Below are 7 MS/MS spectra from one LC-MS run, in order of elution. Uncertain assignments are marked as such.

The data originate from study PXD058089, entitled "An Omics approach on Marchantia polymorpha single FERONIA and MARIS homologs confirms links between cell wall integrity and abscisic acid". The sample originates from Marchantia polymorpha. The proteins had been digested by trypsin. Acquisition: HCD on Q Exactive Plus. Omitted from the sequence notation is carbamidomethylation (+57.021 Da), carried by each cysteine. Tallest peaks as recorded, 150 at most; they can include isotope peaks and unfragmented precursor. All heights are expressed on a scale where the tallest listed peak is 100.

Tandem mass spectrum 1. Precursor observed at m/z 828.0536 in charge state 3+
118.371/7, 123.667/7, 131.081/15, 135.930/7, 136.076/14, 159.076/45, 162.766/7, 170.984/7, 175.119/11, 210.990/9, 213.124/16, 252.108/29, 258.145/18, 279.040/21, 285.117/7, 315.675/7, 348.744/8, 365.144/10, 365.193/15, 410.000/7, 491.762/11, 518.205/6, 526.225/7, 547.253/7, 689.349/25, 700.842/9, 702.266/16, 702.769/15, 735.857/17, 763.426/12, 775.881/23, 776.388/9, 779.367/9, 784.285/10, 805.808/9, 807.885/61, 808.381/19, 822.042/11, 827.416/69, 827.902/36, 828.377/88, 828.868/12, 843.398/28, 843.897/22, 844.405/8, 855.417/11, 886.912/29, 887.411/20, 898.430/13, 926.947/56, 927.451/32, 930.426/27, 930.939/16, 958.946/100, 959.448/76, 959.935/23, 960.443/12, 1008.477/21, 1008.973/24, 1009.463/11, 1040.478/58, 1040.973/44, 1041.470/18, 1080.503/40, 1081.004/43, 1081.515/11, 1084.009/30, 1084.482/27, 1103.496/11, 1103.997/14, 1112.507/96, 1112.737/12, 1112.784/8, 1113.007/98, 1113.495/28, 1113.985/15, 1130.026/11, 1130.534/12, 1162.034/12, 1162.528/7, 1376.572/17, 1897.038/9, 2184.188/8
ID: SAVGSYGSSAGSAGSGSEGPGM[Oxidation]VRPPR as its M+1 isotope (low); else SAVGSYGSSAGSAGSGSEGP[Oxidation]GMVRPPR as its M+1 isotope (low)
Interpreted peaks for the first candidate: 175.12 (y1), 491.76 (y9^2), 735.86 (y15^2), 779.37 (y16^2), 807.89 (y17^2), 843.40 (y18^2), 886.91 (y19^2), 930.43 (y20^2), 958.95 (y21^2), 1040.48 (y22^2), 1084.01 (y23^2), 1112.51 (y24^2), 1162.03 (y25^2), 159.08 (b2), 258.15 (b3), 775.88 (y17-CH4SO^2), 898.43 (y20-CH4SO^2), 926.95 (y21-CH4SO^2), 1008.48 (y22-CH4SO^2), 1080.50 (y24-CH4SO^2), 1103.50 (y24-H2O^2), 547.25 (b6-H2O), 131.08 (a2), 822.04 (precursor-NH3^3), 365.14 (internal-GSYG), 136.08 (immonium Y), 776.39 (y17-CH4SO^2 isotope), 808.38 (y17^2 isotope), 843.90 (y18^2 isotope), 844.41 (y18^2 2nd isotope), 887.41 (y19^2 isotope), 927.45 (y21-CH4SO^2 isotope), 959.45 (y21^2 isotope), 1008.97 (y22-CH4SO^2 isotope), 1040.97 (y22^2 isotope), 1041.47 (y22^2 2nd isotope), 1081.00 (y24-CH4SO^2 isotope), 1081.52 (y24-CH4SO^2 2nd isotope), 1104.00 (y24-H2O^2 isotope), 1113.01 (y24^2 isotope), 1162.53 (y25^2 isotope)

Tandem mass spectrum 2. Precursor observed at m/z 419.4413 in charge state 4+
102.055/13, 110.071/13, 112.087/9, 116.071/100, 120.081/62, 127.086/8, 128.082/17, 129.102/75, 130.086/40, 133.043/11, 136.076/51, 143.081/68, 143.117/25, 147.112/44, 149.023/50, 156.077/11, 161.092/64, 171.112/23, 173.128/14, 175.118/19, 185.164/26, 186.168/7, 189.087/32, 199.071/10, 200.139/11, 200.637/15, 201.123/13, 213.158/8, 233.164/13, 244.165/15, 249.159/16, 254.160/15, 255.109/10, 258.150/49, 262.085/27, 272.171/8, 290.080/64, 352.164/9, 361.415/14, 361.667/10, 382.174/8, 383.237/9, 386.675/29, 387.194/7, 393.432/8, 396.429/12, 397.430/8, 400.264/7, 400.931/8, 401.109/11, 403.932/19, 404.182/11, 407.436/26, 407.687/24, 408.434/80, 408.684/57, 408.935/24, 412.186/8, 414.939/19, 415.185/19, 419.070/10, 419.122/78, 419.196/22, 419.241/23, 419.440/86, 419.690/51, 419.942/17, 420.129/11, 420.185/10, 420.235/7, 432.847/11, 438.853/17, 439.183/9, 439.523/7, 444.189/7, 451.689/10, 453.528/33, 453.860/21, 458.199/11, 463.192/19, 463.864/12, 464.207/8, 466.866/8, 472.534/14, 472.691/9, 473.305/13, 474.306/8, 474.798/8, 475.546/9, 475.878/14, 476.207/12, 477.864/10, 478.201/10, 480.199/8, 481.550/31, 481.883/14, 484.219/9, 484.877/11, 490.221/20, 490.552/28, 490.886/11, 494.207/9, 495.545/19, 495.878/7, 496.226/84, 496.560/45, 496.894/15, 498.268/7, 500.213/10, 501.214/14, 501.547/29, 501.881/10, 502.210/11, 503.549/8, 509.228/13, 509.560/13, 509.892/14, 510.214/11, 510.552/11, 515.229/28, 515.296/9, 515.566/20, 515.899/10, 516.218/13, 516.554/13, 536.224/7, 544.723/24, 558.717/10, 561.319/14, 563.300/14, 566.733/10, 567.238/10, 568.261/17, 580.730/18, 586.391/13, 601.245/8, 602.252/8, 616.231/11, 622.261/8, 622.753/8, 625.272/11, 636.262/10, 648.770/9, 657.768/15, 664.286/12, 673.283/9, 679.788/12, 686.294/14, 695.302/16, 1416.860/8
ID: STPTSIWYGEDRPK and a calcium ion in place of two protons (+37.947 Da), position not fixed by the fragments (high)
Interpreted peaks: 147.11 (y1), 244.17 (y2), 400.26 (y3), 200.64 (y3^2), 515.30 (y4), 258.15 (y4^2), 451.69 (y7^2), 544.72 (y8^2), 695.30 (y11^2), 496.23 (y12^3), 189.09 (b2), 129.10 (y1-H2O), 130.09 (y1-NH3), 383.24 (y3-NH3), 498.27 (y4-NH3), 161.09 (a2), 414.94 (precursor-H2O^4), 415.19 (precursor-NH3^4), 419.44 (precursor^4), 112.09 (immonium R-NH3), 136.08 (immonium Y), 419.69 (precursor^4 isotope), 419.94 (precursor^4 2nd isotope), 496.56 (y12^3 isotope), 496.89 (y12^3 2nd isotope)

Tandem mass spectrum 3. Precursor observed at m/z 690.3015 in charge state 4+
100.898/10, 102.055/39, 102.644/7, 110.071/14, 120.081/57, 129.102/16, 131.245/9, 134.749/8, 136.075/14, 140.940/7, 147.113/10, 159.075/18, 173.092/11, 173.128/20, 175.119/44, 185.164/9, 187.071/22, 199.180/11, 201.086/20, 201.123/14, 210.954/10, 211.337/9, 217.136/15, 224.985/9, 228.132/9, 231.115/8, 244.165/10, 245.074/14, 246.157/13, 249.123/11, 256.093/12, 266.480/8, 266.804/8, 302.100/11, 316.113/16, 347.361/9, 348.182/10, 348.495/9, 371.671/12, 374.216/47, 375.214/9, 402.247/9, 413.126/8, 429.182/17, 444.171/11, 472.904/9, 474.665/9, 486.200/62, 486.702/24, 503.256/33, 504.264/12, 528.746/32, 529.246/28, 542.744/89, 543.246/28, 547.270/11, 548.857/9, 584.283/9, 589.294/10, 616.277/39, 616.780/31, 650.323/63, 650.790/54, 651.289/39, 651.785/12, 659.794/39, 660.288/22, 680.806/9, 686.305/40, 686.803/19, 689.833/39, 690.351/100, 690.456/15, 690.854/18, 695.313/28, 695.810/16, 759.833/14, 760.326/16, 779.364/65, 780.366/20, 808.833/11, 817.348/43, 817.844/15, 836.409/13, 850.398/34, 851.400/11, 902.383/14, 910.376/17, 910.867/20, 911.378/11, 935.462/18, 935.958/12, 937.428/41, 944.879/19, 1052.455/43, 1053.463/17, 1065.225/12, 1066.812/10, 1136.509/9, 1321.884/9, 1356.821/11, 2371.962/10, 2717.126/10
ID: REM[Oxidation]THADGGIFSAEDADSAEFEGAAR as its M+2 isotope (high); else REMTH[Oxidation]ADGGIFSAEDADSAEFEGAAR as its M+2 isotope (very low)
Intensity explained: 63%
Cleavages seen: 18 of 25
Interpreted peaks for the first candidate: 175.12 (y1), 246.16 (y2), 374.22 (y4), 503.26 (y5), 650.32 (y6), 779.36 (y7), 850.40 (y8), 937.43 (y9), 1052.46 (y10), 371.67 (b6^2), 429.18 (b7^2), 486.20 (b9^2), 542.74 (b10^2), 616.28 (b11^2), 659.79 (b12^2), 695.31 (b13^2), 759.83 (b14^2), 817.35 (b15^2), 910.38 (b17^2), 650.79 (b12-H2O^2), 686.31 (b13-H2O^2), 808.83 (b15-NH3^2), 944.88 (b18-H2O^2), 159.08 (internal-SA), 173.09 (internal-AE-CO), 187.07 (internal-AD), 201.09 (internal-AE), 228.13 (internal-GGI), 245.07 (internal-ED), 302.10 (internal-DAD), 316.11 (internal-AED), 102.06 (immonium E), 110.07 (immonium H), 120.08 (immonium F), 486.70 (b9^2 isotope), 504.26 (y5 isotope), 543.25 (b10^2 isotope), 616.78 (b11^2 isotope), 651.29 (b12-H2O^2 isotope), 651.79 (b12-H2O^2 2nd isotope), 686.80 (b13-H2O^2 isotope), 695.81 (b13^2 isotope), 780.37 (y7 isotope), 817.84 (b15^2 isotope), 851.40 (y8 isotope), 1053.46 (y10 isotope)

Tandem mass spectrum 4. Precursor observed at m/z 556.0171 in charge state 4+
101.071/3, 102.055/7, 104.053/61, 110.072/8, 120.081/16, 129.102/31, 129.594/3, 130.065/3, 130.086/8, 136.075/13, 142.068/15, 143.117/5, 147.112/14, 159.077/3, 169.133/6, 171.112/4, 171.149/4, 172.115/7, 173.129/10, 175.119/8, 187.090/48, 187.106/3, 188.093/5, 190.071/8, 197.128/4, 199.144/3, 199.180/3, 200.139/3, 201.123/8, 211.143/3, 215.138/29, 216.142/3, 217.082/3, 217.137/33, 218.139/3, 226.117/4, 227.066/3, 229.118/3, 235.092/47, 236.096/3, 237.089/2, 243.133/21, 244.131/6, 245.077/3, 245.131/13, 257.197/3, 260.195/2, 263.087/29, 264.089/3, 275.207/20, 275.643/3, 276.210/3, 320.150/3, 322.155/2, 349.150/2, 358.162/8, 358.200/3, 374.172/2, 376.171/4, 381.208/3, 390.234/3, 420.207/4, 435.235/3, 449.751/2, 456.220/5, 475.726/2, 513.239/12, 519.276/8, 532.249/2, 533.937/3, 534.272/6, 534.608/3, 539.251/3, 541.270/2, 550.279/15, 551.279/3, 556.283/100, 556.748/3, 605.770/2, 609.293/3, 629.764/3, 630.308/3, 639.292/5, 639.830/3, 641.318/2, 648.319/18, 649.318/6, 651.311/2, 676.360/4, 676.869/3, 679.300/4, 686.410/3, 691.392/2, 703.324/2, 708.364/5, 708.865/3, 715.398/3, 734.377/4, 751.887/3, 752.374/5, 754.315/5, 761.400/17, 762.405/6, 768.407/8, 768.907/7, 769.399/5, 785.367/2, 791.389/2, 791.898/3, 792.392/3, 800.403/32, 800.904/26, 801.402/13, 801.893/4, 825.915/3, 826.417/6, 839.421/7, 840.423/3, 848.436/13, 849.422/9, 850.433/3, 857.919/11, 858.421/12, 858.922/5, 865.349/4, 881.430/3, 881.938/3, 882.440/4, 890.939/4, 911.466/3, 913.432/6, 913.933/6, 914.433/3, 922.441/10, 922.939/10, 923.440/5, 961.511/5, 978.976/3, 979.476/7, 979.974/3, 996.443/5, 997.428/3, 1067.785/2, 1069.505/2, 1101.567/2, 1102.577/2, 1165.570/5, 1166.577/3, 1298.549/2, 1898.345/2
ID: MMLEDPSHLGM[Oxidation]ISLEEDKK as its M+2 isotope (very high)
Intensity explained: 61%
Cleavages seen: 16 of 18
Interpreted peaks: 147.11 (y1), 275.21 (y2), 390.23 (y3), 519.28 (y4), 648.32 (y5), 761.40 (y6), 381.21 (y6^2), 848.44 (y7), 961.51 (y8), 1165.57 (y10), 639.83 (y11^2), 708.36 (y12^2), 751.89 (y13^2), 800.40 (y14^2), 533.94 (y14^3), 857.92 (y15^2), 922.44 (y16^2), 978.98 (y17^2), 263.09 (b2), 376.17 (b3), 629.76 (b11^2), 129.10 (y1-H2O), 130.09 (y1-NH3), 257.20 (y2-H2O), 129.59 (y2-NH3^2), 187.11 (y3-NH3^2), 630.31 (y5-H2O), 676.36 (y12-CH4SO^2), 768.41 (y14-CH4SO^2), 791.39 (y14-H2O^2), 791.90 (y14-NH3^2), 825.92 (y15-CH4SO^2), 913.43 (y16-H2O^2), 245.08 (b2-H2O), 358.16 (b3-H2O), 235.09 (a2), 143.12 (internal-LG-CO), 171.11 (internal-LG), 173.13 (internal-IS-CO), 201.12 (internal-IS), 215.14 (internal-LE-CO), 217.14 (internal-ML-CO), 243.13 (internal-LE), 244.13 (internal-DK), 245.13 (internal-ML), 374.17 (internal-MLE), 435.24 (internal-PSHL), 639.29 (internal-PSHLGM[Oxidation]), 102.06 (immonium E), 104.05 (immonium M), 110.07 (immonium H), 216.14 (internal-LE-CO isotope), 218.14 (internal-ML-CO isotope), 236.10 (a2 isotope), 264.09 (b2 isotope), 276.21 (y2 isotope), 534.27 (y14^3 isotope), 534.61 (y14^3 2nd isotope), 649.32 (y5 isotope), 708.87 (y12^2 isotope), 762.41 (y6 isotope), 768.91 (y14-CH4SO^2 isotope), 800.90 (y14^2 isotope), 801.40 (y14^2 2nd isotope), 826.42 (y15-CH4SO^2 isotope), 858.42 (y15^2 isotope), 858.92 (y15^2 2nd isotope), 913.93 (y16-H2O^2 isotope), 914.43 (y16-H2O^2 2nd isotope), 922.94 (y16^2 isotope), 923.44 (y16^2 2nd isotope), 979.48 (y17^2 isotope), 979.97 (y17^2 2nd isotope), 1166.58 (y10 isotope)

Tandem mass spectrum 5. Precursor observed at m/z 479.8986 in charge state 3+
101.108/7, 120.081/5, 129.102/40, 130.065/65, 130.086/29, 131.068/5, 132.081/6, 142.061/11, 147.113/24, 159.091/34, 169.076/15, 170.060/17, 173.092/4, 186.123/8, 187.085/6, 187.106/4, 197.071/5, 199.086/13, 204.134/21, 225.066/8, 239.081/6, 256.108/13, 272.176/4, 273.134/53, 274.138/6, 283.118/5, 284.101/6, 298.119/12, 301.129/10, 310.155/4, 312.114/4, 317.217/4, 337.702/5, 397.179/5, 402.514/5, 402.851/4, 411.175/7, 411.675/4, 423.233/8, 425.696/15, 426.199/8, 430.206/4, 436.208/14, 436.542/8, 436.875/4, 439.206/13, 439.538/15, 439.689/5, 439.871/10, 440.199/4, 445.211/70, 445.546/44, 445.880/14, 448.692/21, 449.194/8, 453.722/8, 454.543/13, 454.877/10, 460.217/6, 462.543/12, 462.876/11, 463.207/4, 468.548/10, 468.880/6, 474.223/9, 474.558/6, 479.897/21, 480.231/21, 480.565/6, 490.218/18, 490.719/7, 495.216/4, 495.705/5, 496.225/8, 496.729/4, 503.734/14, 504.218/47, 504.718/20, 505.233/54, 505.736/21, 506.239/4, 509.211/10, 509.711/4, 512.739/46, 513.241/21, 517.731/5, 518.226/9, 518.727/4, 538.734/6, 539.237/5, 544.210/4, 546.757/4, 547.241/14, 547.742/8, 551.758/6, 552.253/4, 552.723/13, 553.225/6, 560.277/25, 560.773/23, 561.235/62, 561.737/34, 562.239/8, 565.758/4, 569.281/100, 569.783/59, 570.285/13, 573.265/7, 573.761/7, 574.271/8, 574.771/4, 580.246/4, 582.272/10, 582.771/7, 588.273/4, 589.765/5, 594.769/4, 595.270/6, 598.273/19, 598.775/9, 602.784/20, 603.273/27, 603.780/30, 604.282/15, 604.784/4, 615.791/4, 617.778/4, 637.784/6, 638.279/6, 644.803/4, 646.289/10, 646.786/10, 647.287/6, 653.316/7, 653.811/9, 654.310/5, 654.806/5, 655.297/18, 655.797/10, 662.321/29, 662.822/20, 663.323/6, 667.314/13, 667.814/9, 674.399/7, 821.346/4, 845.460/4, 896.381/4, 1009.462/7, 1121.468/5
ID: NWIGNVGVENIGK, carrying a calcium ion in place of two protons (+37.947 Da) at an undetermined site (high)
Interpreted peaks: 147.11 (y1), 204.13 (y2), 317.22 (y3), 512.74 (y10^2), 569.28 (y11^2), 662.32 (y12^2), 301.13 (b2), 1121.47 (b10), 129.10 (y1-H2O), 130.09 (y1-NH3), 186.12 (y2-H2O), 187.11 (y2-NH3), 503.73 (y10-H2O^2), 560.28 (y11-H2O^2), 653.32 (y12-H2O^2), 653.81 (y12-NH3^2), 283.12 (b2-H2O), 284.10 (b2-NH3), 667.31 (b6-NH3), 273.13 (a2), 474.22 (precursor-NH3^3), 479.90 (precursor^3), 101.11 (immonium K), 159.09 (immonium W), 274.14 (a2 isotope), 474.56 (precursor-NH3^3 isotope), 480.23 (precursor^3 isotope), 480.57 (precursor^3 2nd isotope), 513.24 (y10^2 isotope), 569.78 (y11^2 isotope), 570.29 (y11^2 2nd isotope), 654.31 (y12-NH3^2 isotope), 654.81 (y12-NH3^2 2nd isotope), 662.82 (y12^2 isotope), 663.32 (y12^2 2nd isotope)

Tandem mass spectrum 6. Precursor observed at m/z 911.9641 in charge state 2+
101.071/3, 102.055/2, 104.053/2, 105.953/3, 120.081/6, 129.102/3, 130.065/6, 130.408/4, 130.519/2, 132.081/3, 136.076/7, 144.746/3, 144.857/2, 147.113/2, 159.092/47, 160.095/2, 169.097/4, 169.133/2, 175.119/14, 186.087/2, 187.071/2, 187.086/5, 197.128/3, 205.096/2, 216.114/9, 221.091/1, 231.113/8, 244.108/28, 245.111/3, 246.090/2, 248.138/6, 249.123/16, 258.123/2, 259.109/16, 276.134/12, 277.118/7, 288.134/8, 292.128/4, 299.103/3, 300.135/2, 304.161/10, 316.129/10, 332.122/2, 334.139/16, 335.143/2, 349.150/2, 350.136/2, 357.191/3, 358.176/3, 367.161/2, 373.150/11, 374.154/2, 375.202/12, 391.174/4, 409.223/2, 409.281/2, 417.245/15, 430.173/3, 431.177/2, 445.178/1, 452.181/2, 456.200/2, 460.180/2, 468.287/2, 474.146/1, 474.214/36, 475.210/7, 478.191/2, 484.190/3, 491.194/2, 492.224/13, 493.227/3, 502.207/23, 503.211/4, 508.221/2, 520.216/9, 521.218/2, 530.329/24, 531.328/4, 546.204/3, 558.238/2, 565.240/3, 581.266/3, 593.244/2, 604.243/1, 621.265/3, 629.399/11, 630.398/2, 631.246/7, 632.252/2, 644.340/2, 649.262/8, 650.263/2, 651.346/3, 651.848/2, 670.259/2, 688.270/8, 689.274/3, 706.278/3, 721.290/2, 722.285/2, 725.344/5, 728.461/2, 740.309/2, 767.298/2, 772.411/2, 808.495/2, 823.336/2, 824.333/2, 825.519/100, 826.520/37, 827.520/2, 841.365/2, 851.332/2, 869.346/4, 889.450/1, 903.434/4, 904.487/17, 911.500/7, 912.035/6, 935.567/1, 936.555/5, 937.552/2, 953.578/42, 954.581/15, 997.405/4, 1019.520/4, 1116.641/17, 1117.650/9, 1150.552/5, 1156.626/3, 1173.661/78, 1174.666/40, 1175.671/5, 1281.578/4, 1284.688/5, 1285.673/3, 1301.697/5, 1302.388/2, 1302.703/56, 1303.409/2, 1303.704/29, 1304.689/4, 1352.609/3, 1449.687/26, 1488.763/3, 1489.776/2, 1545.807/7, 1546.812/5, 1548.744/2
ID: EFGWEGYQPVVLLER as its M+1 isotope (very high)
Intensity explained: 74%
Cleavages seen: 13 of 14
Interpreted peaks: 175.12 (y1), 304.16 (y2), 417.25 (y3), 530.33 (y4), 629.40 (y5), 728.46 (y6), 825.52 (y7), 953.58 (y8), 1116.64 (y9), 1173.66 (y10), 1302.70 (y11), 1545.81 (y13), 277.12 (b2), 334.14 (b3), 520.22 (b4), 649.26 (b5), 706.28 (b6), 869.35 (b7), 997.41 (b8), 808.50 (y7-NH3), 935.57 (y8-H2O), 936.56 (y8-NH3), 468.29 (y8-H2O^2), 1156.63 (y10-NH3), 1284.69 (y11-H2O), 1285.67 (y11-NH3), 259.11 (b2-H2O), 316.13 (b3-H2O), 502.21 (b4-H2O), 631.25 (b5-H2O), 688.27 (b6-H2O), 851.33 (b7-H2O), 102.06 (a1), 249.12 (a2), 492.22 (a4), 621.27 (a5), 169.13 (internal-PV-CO), 187.07 (internal-EG), 197.13 (internal-PV), 205.10 (internal-FG), 216.11 (internal-GW-CO), 221.09 (internal-GY), 244.11 (internal-GW), 292.13 (internal-YQ), 332.12 (internal-EGY-H2O), 349.15 (internal-GYQ), 350.14 (internal-EGY), 373.15 (internal-GWE), 391.17 (internal-FGW), 409.28 (internal-PVVL), 430.17 (internal-GWEG), 478.19 (internal-EGYQ), 101.07 (immonium Q), 120.08 (immonium F), 136.08 (immonium Y), 159.09 (immonium W), 160.10 (immonium W isotope), 245.11 (internal-GW isotope), 335.14 (b3 isotope), 374.15 (internal-GWE isotope), 431.18 (internal-GWEG isotope), 493.23 (a4 isotope), 503.21 (b4-H2O isotope), 521.22 (b4 isotope), 531.33 (y4 isotope), 630.40 (y5 isotope), 632.25 (b5-H2O isotope), 650.26 (b5 isotope), 689.27 (b6-H2O isotope), 826.52 (y7 isotope), 827.52 (y7 2nd isotope), 937.55 (y8-NH3 isotope), 954.58 (y8 isotope), 1117.65 (y9 isotope), 1174.67 (y10 isotope), 1175.67 (y10 2nd isotope), 1303.70 (y11 isotope), 1546.81 (y13 isotope)

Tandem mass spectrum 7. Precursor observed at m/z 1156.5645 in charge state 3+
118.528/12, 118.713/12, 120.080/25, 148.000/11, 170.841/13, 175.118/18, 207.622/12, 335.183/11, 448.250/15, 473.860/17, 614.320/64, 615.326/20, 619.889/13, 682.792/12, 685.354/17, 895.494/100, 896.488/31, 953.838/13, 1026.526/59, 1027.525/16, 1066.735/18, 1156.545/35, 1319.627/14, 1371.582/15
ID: YMSPVEAMEYGLLDGVIDQDTIMPLAPNVER as its M+1 isotope (low)
Interpreted peaks: 175.12 (y1), 614.32 (y5), 685.35 (y6), 895.49 (y8), 448.25 (y8^2), 1026.53 (y9), 1371.58 (b12), 615.33 (y5 isotope), 1027.53 (y9 isotope)